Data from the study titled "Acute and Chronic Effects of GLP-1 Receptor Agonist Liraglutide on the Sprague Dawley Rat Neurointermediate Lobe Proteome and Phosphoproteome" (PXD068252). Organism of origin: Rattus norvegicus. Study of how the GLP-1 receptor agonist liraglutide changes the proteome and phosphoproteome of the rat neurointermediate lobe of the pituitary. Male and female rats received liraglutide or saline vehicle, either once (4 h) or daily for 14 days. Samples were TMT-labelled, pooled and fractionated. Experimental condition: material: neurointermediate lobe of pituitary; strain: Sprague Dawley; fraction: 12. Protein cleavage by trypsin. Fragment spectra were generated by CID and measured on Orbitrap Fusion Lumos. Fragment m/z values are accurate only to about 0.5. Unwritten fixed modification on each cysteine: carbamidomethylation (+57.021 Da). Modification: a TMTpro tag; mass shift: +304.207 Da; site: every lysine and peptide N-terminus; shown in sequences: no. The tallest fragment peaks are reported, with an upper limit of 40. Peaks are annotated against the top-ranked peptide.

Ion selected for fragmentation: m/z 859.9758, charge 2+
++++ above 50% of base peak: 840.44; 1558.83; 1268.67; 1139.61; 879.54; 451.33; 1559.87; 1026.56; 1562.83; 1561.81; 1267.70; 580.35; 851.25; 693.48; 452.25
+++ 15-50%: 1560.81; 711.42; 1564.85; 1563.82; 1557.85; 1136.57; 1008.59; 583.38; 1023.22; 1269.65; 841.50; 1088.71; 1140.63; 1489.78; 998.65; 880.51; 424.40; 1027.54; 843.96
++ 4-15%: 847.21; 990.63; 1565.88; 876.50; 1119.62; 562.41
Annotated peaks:
ion	m/z
a(1)	424.40
y(1)	451.33
y(2)-H2O	562.41
y(2)	580.35
b(2)	583.38
y(3)	693.48
b(3)	711.42
b(4)	840.44
b(4) isotope	841.50
parent-H2O 2+	851.25
y(4)	879.54
y(4) isotope	880.51
y(5)-H2O	990.63
y(5)	1008.59
b(5)	1026.56
b(5) isotope	1027.54
y(6)-NH3	1119.62
y(6)	1136.57
b(6)	1139.61
b(6) isotope	1140.63
y(7)	1267.70
b(7)	1268.67
b(7) isotope	1269.65
Best match: FMQEWLEK (firm, 99%)
Mods: only the fixed ones
Calculated monoisotopic mass: 1717.9359 Da
Precursor error: +0.7 ppm
Neutral mass: 1717.937 Da
Residues whose order the peaks leave open: none